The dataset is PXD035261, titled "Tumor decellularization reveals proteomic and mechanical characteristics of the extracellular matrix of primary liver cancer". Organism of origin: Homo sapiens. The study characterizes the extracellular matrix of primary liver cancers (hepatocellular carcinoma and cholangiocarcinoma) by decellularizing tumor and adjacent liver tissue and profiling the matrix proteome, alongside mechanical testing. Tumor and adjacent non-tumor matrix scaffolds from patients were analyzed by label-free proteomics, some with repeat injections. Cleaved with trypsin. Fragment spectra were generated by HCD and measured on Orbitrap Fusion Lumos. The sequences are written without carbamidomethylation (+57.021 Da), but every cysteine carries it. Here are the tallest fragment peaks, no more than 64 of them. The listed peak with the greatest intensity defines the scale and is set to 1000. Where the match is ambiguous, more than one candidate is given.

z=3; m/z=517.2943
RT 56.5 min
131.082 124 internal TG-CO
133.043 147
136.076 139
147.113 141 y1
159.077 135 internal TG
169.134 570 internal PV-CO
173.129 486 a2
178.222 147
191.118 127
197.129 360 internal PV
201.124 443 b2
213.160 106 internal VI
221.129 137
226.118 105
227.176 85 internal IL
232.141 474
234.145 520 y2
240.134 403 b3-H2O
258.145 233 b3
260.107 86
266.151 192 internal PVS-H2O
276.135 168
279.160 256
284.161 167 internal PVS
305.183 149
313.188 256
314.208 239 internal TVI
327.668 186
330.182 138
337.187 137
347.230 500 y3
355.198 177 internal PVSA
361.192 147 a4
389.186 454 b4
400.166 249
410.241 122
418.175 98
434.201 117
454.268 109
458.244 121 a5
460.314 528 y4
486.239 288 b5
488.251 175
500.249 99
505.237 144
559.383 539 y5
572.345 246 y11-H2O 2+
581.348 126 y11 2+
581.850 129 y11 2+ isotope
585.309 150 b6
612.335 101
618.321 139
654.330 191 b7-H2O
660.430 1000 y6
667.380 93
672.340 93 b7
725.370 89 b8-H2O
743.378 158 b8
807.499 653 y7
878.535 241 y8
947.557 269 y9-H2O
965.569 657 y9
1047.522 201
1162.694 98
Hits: {"VTGMPVSAFTVILSK": "almost certain, 99%"}
Mods: none | Theoretical neutral mass: 1548.8586 Da | Backbone bonds with an ion: 13 of 14 | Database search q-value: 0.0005 | Protein: Collagen alpha-1(X) chain (COL10A1, Q03692) | Protein positions: 546-560 | Taxon: Homo sapiens | Observed mass: 1548.861 Da | Stretches of unproven order: V1-T2